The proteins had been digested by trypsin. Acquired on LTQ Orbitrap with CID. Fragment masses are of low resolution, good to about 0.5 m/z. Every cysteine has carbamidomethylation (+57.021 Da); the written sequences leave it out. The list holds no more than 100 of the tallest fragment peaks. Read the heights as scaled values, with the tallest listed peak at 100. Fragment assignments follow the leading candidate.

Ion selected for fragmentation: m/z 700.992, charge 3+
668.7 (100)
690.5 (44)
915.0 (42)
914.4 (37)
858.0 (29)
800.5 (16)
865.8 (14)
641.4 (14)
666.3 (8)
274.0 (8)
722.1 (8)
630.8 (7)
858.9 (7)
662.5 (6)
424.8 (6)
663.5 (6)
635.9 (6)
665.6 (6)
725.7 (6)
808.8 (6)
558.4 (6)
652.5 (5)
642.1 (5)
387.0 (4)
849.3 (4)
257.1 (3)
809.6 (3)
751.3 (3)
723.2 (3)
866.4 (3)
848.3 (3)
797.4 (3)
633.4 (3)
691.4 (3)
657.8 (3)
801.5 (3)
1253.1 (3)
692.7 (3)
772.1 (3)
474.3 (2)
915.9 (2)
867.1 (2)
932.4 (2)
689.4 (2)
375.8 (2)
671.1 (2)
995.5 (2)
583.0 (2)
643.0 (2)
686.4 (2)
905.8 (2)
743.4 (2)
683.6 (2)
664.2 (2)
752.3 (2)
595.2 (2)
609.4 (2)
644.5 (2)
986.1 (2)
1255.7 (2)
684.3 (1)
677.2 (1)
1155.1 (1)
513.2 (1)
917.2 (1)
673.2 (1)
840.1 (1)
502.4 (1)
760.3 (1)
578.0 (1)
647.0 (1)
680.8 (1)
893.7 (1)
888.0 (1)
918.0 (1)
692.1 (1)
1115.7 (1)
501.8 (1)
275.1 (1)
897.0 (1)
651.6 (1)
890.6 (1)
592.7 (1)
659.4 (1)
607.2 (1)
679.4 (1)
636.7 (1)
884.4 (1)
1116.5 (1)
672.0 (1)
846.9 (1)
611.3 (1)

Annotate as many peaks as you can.
848.3 is y7+ | 558.4 is y10++ | 690.5 is y12++ | 800.5 is y14++ | 858.0 is y15++ | 914.4 is y16++ | 274.0 is b2+ | 387.0 is b3+ | 722.1 is b6+ | 375.8 is y7-H3PO4++ | 641.4 is y12-H3PO4++ | 751.3 is y14-H3PO4++ | 808.8 is y15-H3PO4++ | 865.8 is y16-H3PO4++ | 668.7 is p-H3PO4+++ | 723.2 is b6+ iso1

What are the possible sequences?
#1 LCIDGYPS(ph)PAVS(ph)PAPLKR, probability 99%

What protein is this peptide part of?
Zinc finger, MYM domain containing 1 (Zmym1, Q3TJB1), residues 41 to 58.